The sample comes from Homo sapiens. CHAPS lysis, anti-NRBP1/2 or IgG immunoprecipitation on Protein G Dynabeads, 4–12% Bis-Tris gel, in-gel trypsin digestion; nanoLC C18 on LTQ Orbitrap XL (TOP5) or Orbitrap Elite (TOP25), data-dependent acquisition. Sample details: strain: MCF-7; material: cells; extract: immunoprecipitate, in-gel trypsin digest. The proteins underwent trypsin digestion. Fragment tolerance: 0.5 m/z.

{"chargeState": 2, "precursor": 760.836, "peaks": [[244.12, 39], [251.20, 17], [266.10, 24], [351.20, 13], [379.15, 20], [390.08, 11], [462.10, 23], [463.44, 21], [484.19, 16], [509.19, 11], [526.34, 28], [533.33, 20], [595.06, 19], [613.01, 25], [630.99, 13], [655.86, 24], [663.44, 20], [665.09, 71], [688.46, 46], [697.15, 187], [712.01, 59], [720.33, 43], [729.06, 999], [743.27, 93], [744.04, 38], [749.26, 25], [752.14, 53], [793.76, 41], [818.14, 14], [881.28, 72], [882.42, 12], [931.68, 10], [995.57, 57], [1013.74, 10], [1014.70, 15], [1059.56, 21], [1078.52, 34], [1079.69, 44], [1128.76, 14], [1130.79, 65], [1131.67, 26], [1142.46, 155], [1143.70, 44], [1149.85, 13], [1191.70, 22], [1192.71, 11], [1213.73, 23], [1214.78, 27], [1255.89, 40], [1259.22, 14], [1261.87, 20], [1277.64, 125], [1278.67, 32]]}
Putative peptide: GAHIM[Oxidation]NSTC[Carbamidomethyl]AAM[Oxidation]PK, secure
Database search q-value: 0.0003
From protein: Centriolar coiled-coil protein of 110 kDa (CCP110, O43303)
Position in protein: 490-503
Species: Homo sapiens
Stretches of unproven order: G1-A2, N6-A10, P13-K14
Assignments: 244.12 y2 | 266.10 b3 | 526.34 b5 | 697.15 y12²⁺ | 752.14 p-H2O²⁺ | 995.57 y9 | 1059.56 b10 | 1130.79 b11 | 1131.67 b11 M+1 | 1142.46 y10 | 1277.64 b12 | 1278.67 b12 M+1